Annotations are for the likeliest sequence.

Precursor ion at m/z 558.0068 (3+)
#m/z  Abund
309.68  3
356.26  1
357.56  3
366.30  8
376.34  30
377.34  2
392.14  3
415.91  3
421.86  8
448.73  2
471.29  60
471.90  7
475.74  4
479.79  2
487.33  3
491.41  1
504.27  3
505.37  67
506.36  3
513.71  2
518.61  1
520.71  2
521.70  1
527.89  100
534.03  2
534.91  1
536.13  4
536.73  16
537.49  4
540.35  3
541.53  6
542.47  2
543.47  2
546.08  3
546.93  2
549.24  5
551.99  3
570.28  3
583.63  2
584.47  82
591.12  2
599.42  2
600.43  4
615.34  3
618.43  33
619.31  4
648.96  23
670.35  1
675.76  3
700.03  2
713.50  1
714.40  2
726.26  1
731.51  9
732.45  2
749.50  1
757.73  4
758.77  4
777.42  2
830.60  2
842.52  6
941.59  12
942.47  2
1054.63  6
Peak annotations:
| m/z | ion |
|---|---|
| 376.34 | y1 +K(tmt) |
| 505.37 | y2 +E |
| 618.43 | y3 +I |
| 731.51 | y4 +L |
| 366.30 | y4^2+ |
| 830.60 | y5 +V |
| 415.91 | y5^2+ |
| 479.79 | y6^2+ +Q |
| 615.34 | b3 +(tmt)-QEQ |
| 714.40 | b4 +V |
| 842.52 | b5 +Q |
| 421.86 | b5^2+ |
| 941.59 | b6 +V |
| 471.29 | b6^2+ |
| 1054.63 | b7 +L |
| 527.89 | b7^2+ |
| 584.47 | b8^2+ +I |
| 600.43 | y3-H2O |
| 648.96 | b9^2+ or y9-H2O^2+ |
| 377.34 | y1 isotope |
| 506.36 | y2 isotope |
| 619.31 | y3 isotope |
| 732.45 | y4 isotope |
| 942.47 | b6 isotope |
Suggested sequence: (tmt)-QEQVQVLIEK(tmt), 0.99
Mass error: +0.8 ppm
Share of listed intensity explained: 80%
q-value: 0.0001
Order taken from the database: Q1-Q3

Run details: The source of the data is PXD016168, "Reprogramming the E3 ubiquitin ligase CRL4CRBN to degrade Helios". The biological source of the sample is Homo sapiens. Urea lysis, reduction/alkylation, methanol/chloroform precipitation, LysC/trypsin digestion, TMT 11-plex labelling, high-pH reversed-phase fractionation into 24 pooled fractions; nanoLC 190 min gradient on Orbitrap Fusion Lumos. Sample details: run type: fraction series; strain: Jurkat; material: cells; health: T-cell acute lymphoblastic leukemia cell line; time: 4 hours; tmt channels: vehicle (DMSO) x3, ALV1 1 µM, ALV2 1 µM; fraction: 8. Protease: trypsin. Fragmentation was carried out by CID, with Orbitrap Fusion Lumos as the instrument. Fragment masses are of low resolution, good to about 0.5 m/z.